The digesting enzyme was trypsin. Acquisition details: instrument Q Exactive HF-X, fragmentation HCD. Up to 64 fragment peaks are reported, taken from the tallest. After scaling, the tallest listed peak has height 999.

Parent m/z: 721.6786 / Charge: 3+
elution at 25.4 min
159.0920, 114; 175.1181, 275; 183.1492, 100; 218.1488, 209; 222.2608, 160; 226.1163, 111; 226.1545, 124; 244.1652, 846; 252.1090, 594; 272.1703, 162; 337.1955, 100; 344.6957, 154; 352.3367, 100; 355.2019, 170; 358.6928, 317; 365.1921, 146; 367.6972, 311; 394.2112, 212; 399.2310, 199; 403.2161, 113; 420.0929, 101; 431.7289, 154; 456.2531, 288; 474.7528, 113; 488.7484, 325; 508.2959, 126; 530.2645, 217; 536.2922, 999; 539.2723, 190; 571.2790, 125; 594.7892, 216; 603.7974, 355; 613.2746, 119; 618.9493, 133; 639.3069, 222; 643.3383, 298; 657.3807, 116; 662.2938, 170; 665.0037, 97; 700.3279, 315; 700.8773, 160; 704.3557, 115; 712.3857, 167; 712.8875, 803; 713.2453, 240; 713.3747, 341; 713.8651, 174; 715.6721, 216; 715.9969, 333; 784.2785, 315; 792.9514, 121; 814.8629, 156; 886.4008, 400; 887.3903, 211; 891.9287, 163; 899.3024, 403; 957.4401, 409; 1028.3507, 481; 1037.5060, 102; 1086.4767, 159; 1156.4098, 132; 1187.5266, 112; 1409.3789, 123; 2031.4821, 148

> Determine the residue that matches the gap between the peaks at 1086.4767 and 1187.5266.
The peaks are 101.0499 apart, matching threonine (T) with residue mass 101.0477.

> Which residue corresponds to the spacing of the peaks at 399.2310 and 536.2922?
They sit 137.0612 apart, and that matches histidine (H) (residue mass 137.0589).

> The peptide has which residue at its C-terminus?
Lysine (K)

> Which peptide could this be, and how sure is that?
RIEHPTAGNTEAWEDTHAK 99%

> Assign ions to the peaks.
159.0920 is imm W, 218.1488 is y2, 337.1955 is y3-H2O, 355.2019 is y3, 358.6928 is b6-H2O++, 367.6972 is b6++, 394.2112 is b7-H2O++, 399.2310 is b3, 403.2161 is b7++, 431.7289 is b8++, 456.2531 is y4, 488.7484 is b9++, 508.2959 is a4, 530.2645 is b10-H2O++, 536.2922 is b4, 539.2723 is b10++, 571.2790 is y5, 594.7892 is b11-H2O++, 603.7974 is b11++, 639.3069 is b12++, 700.3279 is y6, 715.6721 is precursor-H2O+++, 715.9969 is precursor-NH3+++, 886.4008 is y7, 957.4401 is y8, 1086.4767 is y9, 1187.5266 is y10

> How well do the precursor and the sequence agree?
Theory gives m/z 721.6786; the error is then -0.1 ppm.